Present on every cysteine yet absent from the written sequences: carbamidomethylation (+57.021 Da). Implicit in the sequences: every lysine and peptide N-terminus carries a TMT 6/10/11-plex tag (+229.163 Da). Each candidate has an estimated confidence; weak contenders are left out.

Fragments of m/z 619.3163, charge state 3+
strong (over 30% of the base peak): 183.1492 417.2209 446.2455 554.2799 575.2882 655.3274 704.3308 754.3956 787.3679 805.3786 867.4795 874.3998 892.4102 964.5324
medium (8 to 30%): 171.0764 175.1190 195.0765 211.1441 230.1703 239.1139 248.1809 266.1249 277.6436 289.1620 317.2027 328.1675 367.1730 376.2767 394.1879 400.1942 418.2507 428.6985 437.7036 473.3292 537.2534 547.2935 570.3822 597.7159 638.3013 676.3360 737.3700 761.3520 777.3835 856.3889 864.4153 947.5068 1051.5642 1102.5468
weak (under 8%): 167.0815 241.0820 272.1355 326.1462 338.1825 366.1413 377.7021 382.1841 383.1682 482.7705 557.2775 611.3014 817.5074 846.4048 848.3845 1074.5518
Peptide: SEEETSPLVTHQNR - 99%
PTMs: only the fixed ones
Explained intensity: 85%
Backbone bonds with an ion: 13 of 13
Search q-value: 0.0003
Protein match: Amino acid transporter (Slc1a4, A6JQ21)
Residues: 499-512
Neutral mass: 1854.927 Da
Order taken from the database: none
Ion assignments: 175.12 = y1, 289.16 = y2, 417.22 = y3, 554.28 = y4, 277.64 = y4++, 655.33 = y5, 328.17 = y5++, 754.40 = y6, 377.70 = y6++, 867.48 = y7, 964.53 = y8, 482.77 = y8++, 1051.56 = y9, 317.20 = b1, 446.25 = b2, 575.29 = b3, 704.33 = b4, 805.38 = b5, 892.41 = b6, 1102.55 = b8, 272.14 = y2-NH3, 400.19 = y3-NH3, 537.25 = y4-NH3, 638.30 = y5-NH3, 737.37 = y6-NH3, 947.51 = y8-NH3, 557.28 = b3-H2O, 787.37 = b5-H2O, 874.40 = b6-H2O, 418.25 = a2, 547.29 = a3, 676.34 = a4, 777.38 = a5, 864.42 = a6, 1074.55 = a8, 183.15 = int PL-CO, 211.14 = int PL, 239.11 = int TH, 266.12 = int HQ, 338.18 = int VTH, 367.17 = int THQ, 230.17 = whole tag

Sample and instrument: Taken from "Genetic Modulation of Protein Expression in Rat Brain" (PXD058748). In terms of species, the sample is from Rattus norvegicus. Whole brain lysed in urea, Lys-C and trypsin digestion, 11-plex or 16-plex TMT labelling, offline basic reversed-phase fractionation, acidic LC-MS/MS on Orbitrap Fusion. The sample: material: whole brain. Cleaved with trypsin. Mass spectrometer: Orbitrap Fusion. Fragmentation method: HCD.